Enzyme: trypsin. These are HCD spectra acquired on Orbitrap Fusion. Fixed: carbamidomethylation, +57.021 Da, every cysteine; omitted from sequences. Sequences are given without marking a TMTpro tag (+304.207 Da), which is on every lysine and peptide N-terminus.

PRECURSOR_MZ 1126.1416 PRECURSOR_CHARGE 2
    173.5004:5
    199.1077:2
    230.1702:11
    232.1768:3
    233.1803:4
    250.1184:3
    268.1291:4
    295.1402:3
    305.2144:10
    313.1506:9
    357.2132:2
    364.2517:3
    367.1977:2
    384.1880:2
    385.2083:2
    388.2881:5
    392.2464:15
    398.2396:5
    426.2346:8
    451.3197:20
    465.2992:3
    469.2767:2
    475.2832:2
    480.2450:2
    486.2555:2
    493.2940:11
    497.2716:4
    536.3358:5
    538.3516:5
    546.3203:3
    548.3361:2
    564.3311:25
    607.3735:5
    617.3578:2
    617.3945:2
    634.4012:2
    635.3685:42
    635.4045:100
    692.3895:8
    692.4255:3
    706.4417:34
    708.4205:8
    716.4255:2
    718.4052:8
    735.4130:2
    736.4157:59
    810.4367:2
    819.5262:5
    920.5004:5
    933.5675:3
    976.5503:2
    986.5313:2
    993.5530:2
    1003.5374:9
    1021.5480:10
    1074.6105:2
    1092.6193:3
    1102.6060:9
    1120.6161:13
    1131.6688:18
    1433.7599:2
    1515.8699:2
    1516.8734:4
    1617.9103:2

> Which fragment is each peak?
y3 at 635.4045; b5 at 736.4157; b4 at 635.3685; y4 at 706.4417; b3 at 564.3311; y1 at 451.3197; y8 at 1131.6688; b1 at 392.2464; b9 at 1120.6161; b2 at 493.2940; b8 at 1021.5480; tag ion at 305.2144; int PTN at 313.1506; b9-H2O at 1102.6060; b8-H2O at 1003.5374; a5 at 708.4205; int PTNI at 426.2346; b5-H2O at 718.4052; a4 at 607.3735; y5 at 819.5262; a3 at 536.3358; b7 at 920.5004; y2 at 538.3516; int PTNIA at 497.2716; y12+i at 1516.8734; a2 at 465.2992; a9 at 1092.6193; int PTN-H2O at 295.1402; a1 at 364.2517; y6 at 933.5675; b3-H2O at 546.3203; y3-H2O at 617.3945; int TP at 199.1077; y12 at 1515.8699; b2-H2O at 475.2832; int PSTV at 385.2083; b4-H2O at 617.3578; a8 at 993.5530

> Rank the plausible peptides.
STAATPSTVPTNIAPSK
Assignment confidence: 99%

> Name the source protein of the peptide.
Mitochondrial antiviral-signaling protein (Mavs, Q66HG9), residues 312 to 328.

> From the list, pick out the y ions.
y1, y2, y3, y4, y5, y6, y8 and y12.

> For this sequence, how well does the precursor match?
The calculated value is m/z 1126.1431, and the resulting error is -1.3 ppm.

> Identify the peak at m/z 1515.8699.
m/z 1515.8699 is due to y12, that is, the last 12 residues (PSTVPTNIAPSK), charge 1+.